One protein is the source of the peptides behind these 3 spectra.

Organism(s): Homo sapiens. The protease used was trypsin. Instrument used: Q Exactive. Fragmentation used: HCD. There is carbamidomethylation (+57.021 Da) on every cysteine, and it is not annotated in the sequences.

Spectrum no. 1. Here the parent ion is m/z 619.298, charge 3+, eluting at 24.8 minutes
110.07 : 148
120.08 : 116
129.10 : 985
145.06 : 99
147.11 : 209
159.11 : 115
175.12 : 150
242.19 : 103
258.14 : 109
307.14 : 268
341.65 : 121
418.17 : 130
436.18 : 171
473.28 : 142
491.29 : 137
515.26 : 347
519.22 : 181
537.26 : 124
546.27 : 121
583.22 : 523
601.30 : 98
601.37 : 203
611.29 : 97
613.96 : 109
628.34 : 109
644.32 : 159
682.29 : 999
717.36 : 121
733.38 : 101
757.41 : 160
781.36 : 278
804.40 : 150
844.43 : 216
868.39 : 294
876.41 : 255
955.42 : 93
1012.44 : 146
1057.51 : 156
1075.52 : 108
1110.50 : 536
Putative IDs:
1) LKETN[Deamidated]GLSGSSVVM[Oxidation]ECK, 95%
Ion assignments:
y1	147.11
y2	307.14
y3	436.18
y4	583.22
y5	682.29
y5²⁺	341.65
y6	781.36
y7	868.39
y8	955.42
y9	1012.44
b2	242.19
b6	644.32
b7	757.41
b8	844.43
b11	1075.52
y1-H2O	129.10
y3-H2O	418.17
y4-CH4SO	519.22
y6-CH4SO	717.36
y7-CH4SO	804.40
b11-H2O	1057.51
int. SG	145.06
int. KE	258.14

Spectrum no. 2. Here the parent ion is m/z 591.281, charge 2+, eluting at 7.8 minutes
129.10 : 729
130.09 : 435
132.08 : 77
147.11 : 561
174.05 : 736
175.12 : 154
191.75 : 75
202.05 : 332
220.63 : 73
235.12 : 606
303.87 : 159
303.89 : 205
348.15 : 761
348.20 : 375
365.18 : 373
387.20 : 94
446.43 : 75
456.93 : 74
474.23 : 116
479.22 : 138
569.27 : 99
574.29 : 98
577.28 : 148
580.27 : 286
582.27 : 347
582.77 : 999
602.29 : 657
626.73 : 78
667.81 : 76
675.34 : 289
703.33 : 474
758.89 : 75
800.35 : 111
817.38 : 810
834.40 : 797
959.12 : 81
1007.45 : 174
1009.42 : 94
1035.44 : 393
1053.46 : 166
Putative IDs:
1) RETSQTNW[Dioxidation]K, 90%
Ion assignments:
y1	147.11
y2	365.18
y3	479.22
y4	580.27
b3	387.20
b4	474.23
b5	602.29
b6	703.33
b7	817.38
b8	1035.44
y1-H2O	129.10
y1-NH3	130.09
y2-NH3	348.15
b7-NH3	800.35
a5	574.29
a6	675.34
a8	1007.45
parent-H2O²⁺	582.27
parent-NH3²⁺	582.77

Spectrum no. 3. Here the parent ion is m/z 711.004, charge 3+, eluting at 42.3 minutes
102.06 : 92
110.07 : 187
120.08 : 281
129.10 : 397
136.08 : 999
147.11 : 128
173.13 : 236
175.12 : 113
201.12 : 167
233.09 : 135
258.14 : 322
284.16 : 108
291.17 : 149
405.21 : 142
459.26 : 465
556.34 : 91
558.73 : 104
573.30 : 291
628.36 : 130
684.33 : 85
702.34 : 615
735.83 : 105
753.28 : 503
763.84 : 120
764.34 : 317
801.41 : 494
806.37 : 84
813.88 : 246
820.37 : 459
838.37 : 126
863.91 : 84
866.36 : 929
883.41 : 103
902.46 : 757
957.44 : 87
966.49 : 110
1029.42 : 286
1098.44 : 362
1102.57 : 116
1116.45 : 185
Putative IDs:
1) N[Deamidated]AAHEDGGIYSLTVENPAGSK, 95%
Ion assignments:
y1	147.11
y3	291.17
y5	459.26
y6	573.30
y7	702.34
y8	801.41
y9	902.46
y11	1102.57
b8	753.28
b9	866.36
b10	1029.42
b11	1116.45
b11²⁺	558.73
y1-H2O	129.10
y7-H2O	684.33
b11-H2O	1098.44
a9	838.37
int. SL-CO	173.13
int. SL	201.12
imm(E)	102.06
imm(H)	110.07
imm(Y)	136.08

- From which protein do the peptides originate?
  Titin (TTN, Q8WZ42).